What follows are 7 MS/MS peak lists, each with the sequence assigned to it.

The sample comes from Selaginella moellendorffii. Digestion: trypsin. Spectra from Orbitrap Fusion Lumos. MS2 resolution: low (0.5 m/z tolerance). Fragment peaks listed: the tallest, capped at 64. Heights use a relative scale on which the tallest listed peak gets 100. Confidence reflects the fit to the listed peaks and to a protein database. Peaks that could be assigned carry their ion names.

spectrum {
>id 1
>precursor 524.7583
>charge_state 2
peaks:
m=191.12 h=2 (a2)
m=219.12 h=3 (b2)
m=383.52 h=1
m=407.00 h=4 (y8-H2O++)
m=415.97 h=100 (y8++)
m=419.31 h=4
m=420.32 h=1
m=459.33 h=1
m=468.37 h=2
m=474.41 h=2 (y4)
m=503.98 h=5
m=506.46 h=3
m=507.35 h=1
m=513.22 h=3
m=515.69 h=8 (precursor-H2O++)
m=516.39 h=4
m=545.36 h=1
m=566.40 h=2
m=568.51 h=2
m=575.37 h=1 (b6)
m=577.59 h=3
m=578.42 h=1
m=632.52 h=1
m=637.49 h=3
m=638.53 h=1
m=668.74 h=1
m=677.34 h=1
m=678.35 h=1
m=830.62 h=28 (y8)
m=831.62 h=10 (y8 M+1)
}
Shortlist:
1) SMPTSAALDR: high
Mods: none | Elemental formula: C42H73N13O16S | Calculated monoisotopic mass: 1047.5019 Da | Error: +0.1 ppm | Bond coverage: 2 of 9 | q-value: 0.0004 | Neutral mass: 1047.502 Da

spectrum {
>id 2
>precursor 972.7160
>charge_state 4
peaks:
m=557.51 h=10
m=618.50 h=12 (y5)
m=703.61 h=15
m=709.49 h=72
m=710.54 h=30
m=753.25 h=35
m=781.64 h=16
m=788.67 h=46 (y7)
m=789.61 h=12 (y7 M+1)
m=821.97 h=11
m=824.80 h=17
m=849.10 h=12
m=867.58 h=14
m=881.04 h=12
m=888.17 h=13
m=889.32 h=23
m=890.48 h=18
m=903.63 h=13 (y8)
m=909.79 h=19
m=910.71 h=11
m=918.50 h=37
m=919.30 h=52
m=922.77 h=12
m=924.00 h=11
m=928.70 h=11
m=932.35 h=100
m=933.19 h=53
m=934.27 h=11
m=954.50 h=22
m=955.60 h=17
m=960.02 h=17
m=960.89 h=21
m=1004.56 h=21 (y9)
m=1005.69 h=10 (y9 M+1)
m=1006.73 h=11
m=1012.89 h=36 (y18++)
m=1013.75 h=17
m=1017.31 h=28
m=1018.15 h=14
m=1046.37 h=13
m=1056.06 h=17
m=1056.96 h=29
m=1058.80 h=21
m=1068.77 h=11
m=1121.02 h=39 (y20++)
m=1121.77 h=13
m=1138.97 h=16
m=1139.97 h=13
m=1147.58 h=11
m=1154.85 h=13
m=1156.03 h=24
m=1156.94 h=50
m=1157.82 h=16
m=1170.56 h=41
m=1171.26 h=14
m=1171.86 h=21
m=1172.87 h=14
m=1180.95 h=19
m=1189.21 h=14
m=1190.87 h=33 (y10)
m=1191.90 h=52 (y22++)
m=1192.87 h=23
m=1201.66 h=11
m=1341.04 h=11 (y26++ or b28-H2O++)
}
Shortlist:
1) MTPQPGVPAEEAGAAVAAESSTGTWTTVWTDGLTNLDR: high
Mods: none | Elemental formula: C167H259N45O60S | Calculated monoisotopic mass: 3886.8320 Da | Error: +0.8 ppm | Bond coverage: 8 of 37 | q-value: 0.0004 | Neutral mass: 3886.835 Da

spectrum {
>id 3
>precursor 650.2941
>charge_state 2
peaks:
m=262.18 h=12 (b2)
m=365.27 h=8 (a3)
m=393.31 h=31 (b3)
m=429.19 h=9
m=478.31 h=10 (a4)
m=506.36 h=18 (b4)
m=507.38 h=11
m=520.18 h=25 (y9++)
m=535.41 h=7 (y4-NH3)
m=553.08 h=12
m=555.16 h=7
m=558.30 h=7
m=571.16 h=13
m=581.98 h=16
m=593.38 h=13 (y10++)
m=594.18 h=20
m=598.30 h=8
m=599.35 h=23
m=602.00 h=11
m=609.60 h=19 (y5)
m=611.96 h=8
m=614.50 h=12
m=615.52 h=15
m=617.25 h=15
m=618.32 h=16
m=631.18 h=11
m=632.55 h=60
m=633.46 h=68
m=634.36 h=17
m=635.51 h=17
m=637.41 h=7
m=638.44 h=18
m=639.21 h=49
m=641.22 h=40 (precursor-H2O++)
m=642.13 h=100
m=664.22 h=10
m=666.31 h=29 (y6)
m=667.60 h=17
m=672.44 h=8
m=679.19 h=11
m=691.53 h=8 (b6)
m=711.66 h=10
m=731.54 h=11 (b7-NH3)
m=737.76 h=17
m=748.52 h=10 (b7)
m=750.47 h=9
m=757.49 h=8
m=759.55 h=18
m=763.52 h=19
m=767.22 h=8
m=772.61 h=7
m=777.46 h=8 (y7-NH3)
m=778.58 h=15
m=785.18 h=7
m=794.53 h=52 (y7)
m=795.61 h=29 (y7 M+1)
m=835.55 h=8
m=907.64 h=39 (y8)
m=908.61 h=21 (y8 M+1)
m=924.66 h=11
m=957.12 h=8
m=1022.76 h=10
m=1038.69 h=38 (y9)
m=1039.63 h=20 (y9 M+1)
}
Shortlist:
1) NFMIQGGDFDR: very high
Mods: none | Elemental formula: C56H82N16O18S | Calculated monoisotopic mass: 1298.5714 Da | Error: +1.8 ppm | Bond coverage: 7 of 10 | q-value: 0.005 | Neutral mass: 1298.574 Da

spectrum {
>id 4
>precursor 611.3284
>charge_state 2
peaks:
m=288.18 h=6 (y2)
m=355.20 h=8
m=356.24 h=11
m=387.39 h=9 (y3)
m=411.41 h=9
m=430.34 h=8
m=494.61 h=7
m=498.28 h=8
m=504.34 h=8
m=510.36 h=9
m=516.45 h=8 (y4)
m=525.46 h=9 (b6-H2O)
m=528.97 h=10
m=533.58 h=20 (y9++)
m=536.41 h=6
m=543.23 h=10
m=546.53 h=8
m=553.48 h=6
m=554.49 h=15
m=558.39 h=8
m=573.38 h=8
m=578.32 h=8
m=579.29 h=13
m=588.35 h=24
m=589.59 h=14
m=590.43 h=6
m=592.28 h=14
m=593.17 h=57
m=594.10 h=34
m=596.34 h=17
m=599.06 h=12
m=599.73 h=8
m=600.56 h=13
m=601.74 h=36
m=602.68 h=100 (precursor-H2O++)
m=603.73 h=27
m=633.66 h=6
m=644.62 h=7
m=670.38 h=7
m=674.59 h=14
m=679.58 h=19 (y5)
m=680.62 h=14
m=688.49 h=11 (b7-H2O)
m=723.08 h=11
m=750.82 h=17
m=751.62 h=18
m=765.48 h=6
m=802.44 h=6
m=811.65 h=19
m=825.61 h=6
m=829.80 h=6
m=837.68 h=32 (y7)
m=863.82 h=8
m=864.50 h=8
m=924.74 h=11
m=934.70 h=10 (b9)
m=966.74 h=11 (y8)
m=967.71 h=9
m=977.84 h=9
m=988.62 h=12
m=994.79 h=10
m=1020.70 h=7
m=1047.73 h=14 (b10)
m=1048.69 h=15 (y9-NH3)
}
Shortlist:
1) GVVESAYEVIR: very high
Mods: none | Elemental formula: C54H88N14O18 | Calculated monoisotopic mass: 1220.6401 Da | Error: +1.8 ppm | Bond coverage: 8 of 10 | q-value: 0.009 | Neutral mass: 1220.642 Da

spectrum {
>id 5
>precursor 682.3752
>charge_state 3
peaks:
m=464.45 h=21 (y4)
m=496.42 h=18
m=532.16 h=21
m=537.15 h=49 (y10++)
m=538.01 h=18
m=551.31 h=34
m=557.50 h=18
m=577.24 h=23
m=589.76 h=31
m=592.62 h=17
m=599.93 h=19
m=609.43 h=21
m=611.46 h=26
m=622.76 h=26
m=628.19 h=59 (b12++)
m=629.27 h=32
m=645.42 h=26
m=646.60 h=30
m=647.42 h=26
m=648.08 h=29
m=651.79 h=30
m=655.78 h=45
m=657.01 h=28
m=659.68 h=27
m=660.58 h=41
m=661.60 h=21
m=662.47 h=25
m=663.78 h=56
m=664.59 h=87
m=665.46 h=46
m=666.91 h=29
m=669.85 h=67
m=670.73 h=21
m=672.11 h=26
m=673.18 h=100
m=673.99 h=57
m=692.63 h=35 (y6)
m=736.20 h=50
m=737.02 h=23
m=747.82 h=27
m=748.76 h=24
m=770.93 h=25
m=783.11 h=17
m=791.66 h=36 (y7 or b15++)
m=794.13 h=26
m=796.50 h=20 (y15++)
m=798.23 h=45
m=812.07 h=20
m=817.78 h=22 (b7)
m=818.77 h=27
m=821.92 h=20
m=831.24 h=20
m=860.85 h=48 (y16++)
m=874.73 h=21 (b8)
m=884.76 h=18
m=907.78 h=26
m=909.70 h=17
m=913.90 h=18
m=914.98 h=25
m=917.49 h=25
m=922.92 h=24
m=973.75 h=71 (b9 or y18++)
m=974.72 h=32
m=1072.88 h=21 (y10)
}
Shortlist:
1) VILQDFTGVPALVDLAAM[Oxidation]R: very high
Mods: oxidation on M18 | Elemental formula: C92H153N23O27S | Calculated monoisotopic mass: 2044.1027 Da | Error: +0.5 ppm | Bond coverage: 8 of 18 | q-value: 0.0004 | Neutral mass: 2044.104 Da

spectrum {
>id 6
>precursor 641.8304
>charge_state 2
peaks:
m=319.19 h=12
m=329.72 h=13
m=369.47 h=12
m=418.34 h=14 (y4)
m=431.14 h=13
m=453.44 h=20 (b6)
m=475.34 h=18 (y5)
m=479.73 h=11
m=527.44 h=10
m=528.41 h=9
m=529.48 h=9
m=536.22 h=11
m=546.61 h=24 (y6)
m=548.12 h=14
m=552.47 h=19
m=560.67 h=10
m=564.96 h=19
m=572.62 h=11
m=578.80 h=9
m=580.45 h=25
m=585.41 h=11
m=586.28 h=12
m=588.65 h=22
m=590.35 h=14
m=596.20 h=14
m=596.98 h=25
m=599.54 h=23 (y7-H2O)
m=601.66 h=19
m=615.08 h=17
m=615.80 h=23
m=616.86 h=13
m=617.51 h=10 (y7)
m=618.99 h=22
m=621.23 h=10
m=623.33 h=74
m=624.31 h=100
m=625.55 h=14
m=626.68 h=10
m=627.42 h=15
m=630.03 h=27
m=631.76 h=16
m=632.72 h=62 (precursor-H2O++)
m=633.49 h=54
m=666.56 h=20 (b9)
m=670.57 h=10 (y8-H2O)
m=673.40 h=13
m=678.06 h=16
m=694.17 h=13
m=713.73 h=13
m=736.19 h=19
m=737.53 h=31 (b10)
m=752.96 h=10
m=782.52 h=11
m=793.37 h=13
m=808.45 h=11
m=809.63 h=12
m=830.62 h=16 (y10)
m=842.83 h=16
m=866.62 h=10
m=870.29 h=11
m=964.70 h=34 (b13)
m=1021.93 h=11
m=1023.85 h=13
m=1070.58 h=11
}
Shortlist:
1) [Gln->pyro-Glu]-QGAAAAAAAAAGVGSR: very high
Mods: cyclisation to pyroglutamate on the N-terminus | Elemental formula: C52H87N19O19 | Calculated monoisotopic mass: 1281.6426 Da | Error: +2.9 ppm | Bond coverage: 6 of 15 | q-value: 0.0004 | Neutral mass: 1281.646 Da

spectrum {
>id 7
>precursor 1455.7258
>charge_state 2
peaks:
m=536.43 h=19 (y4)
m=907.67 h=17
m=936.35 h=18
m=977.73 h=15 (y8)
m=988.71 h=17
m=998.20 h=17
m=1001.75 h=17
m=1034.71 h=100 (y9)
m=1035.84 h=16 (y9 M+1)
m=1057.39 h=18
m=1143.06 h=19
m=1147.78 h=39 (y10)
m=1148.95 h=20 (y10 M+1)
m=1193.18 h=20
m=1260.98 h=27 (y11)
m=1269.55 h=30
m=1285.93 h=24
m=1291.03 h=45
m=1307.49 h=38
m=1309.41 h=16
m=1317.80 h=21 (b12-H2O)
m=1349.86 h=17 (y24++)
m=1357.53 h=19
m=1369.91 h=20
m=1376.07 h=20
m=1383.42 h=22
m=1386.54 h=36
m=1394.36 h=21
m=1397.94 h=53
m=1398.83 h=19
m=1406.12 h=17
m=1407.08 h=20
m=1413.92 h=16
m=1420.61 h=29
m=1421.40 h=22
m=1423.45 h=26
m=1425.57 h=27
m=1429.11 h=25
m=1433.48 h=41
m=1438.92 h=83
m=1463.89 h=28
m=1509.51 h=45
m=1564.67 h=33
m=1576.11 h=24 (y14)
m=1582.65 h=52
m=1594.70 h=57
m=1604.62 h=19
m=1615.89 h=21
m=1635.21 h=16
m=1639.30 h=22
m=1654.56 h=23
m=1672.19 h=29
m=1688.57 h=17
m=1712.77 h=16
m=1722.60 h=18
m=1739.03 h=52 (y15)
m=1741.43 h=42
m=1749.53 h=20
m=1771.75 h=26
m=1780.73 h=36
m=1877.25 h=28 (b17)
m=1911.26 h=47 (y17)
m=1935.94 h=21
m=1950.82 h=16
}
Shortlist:
1) VIENANVIM[Oxidation]ATYEDALLGDVQVYPEK: high
Mods: oxidation on M9 | Elemental formula: C129H204N30O44S | Calculated monoisotopic mass: 2909.4368 Da | Error: +0.1 ppm | Bond coverage: 9 of 25 | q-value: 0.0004 | Neutral mass: 2909.437 Da